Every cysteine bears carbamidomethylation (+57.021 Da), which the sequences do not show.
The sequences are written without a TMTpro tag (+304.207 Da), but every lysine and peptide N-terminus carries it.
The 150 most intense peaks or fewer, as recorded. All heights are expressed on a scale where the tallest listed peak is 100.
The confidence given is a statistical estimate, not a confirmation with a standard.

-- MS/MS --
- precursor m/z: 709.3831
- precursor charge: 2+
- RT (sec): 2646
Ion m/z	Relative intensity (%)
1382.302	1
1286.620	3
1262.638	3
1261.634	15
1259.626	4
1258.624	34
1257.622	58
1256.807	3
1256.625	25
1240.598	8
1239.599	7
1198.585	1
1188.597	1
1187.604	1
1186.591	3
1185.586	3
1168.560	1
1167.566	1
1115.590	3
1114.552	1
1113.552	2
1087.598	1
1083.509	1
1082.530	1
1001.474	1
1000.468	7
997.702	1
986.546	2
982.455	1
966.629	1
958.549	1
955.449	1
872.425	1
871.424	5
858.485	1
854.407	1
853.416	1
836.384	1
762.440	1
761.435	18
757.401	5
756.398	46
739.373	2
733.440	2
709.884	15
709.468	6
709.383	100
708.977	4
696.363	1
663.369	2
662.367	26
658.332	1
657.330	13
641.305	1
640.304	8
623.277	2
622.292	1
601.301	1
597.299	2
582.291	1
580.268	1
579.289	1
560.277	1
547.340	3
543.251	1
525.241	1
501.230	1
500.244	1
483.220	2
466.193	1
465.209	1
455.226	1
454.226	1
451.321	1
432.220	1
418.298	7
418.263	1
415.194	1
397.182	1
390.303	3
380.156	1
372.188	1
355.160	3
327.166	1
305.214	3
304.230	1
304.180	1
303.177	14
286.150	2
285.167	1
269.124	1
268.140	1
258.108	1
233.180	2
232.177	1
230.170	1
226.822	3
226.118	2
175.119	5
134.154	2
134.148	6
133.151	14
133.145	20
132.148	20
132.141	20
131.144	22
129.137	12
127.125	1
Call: IEDVPQEQR (prob. 0.99)
Formula: C54[13C]7H101N15[15N]2O21
Monoisotopic mass: 1416.7533 Da
Explained intensity: 67%
Bonds covered: 8 of 8
Neutral mass: 1416.752 Da
Interpreted peaks: [(127.125, "reporter ion"), (129.137, "reporter ion"), (131.144, "reporter ion"), (132.141, "reporter ion"), (132.148, "reporter ion"), (133.145, "reporter ion"), (133.151, "reporter ion"), (134.148, "reporter ion"), (134.154, "reporter ion"), (175.119, "y1"), (226.118, "int(PQ)"), (258.108, "int(QE)"), (285.167, "y2-H2O"), (286.150, "y2-NH3"), (303.177, "y2"), (304.180, "y2 isotope"), (305.214, "intact tag"), (355.160, "int(PQE)"), (390.303, "a1"), (415.194, "y3-NH3"), (418.298, "b1"), (432.220, "y3"), (454.226, "int(VPQE)"), (483.220, "int(PQEQ)"), (543.251, "y4-NH3"), (547.340, "b2"), (560.277, "y4"), (640.304, "y5-NH3"), (641.305, "y5-NH3 isotope"), (657.330, "y5"), (658.332, "y5 isotope"), (662.367, "b3"), (663.369, "b3 isotope"), (709.383, "parent 2+"), (709.884, "parent 2+ isotope"), (733.440, "a4"), (739.373, "y6-NH3"), (756.398, "y6"), (757.401, "y6 isotope"), (761.435, "b4"), (762.440, "b4 isotope"), (853.416, "y7-H2O"), (858.485, "b5"), (871.424, "y7"), (872.425, "y7 isotope"), (958.549, "a6"), (982.455, "y8-H2O"), (986.546, "b6"), (1000.468, "y8"), (1001.474, "y8 isotope"), (1087.598, "a7"), (1115.590, "b7")]

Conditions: Proteins were proteolysed with trypsin. MS instrument: Orbitrap Fusion Lumos.